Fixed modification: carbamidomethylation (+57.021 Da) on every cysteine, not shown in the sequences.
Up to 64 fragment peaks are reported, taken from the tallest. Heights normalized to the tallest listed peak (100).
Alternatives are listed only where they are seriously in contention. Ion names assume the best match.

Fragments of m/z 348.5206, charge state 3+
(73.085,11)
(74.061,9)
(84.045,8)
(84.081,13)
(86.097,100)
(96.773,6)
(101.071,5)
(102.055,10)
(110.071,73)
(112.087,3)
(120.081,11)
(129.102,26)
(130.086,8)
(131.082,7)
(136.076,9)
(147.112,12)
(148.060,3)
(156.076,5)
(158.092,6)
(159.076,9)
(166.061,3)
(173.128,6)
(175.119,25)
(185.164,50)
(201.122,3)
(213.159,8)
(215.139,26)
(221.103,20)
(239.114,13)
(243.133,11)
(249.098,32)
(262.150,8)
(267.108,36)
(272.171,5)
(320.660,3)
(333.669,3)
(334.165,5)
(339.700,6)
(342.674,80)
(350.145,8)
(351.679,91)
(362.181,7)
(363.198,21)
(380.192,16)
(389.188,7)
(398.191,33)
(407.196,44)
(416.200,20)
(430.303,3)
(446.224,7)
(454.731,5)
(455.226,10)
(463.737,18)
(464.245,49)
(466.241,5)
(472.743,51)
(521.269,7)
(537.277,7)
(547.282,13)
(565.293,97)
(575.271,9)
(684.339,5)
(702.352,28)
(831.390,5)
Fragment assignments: 175.12 [y1 +R], 262.15 [y2 +S], 363.20 [y3 +T], 464.25 [y4 +T], 565.29 [y5 +T], 702.35 [y6 +H], 351.68 [y6 2+], 831.39 [y7 +E], 416.20 [y7 2+], 472.74 [y8 2+ +L], 213.16 [b2 +VL], 158.09 [y1-NH3], 547.28 [y5-H2O], 684.34 [y6-H2O], 342.67 [y6-H2O 2+], 407.20 [y7-H2O 2+], 463.74 [y8-H2O 2+], 185.16 [a2], 215.14 [int LE-CO], 221.10 [int HT-H2O], 239.11 [int HT], 243.13 [int LE], 249.10 [int EH-H2O], 267.11 [int EH], 362.18 [int LEH-H2O], 380.19 [int LEH], 74.06 [Imm-T], 84.05 [Imm-E-H2O], 86.10 [Imm-L/I], 102.06 [Imm-E], 110.07 [Imm-H], 112.09 [Imm-R-NH3]
Sequence: VLEHTTTSR
Confidence in the match: 0.99
Not ruled out: none close
Mods: none
Elemental formula: C43H74N14O16
Precursor error: -0.7 ppm
Explained intensity: 79%
Bonds covered: 8 of 8
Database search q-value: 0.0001
Measured neutral mass: 1042.540 Da
Residues the ladder does not order: none

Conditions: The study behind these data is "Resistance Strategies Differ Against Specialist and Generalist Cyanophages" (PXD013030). Experimental condition: organism: Synechococcus; treatment: cyanophage infection. Proteins were proteolysed with trypsin. The measurements used Q Exactive as the mass spectrometer and HCD for fragmentation.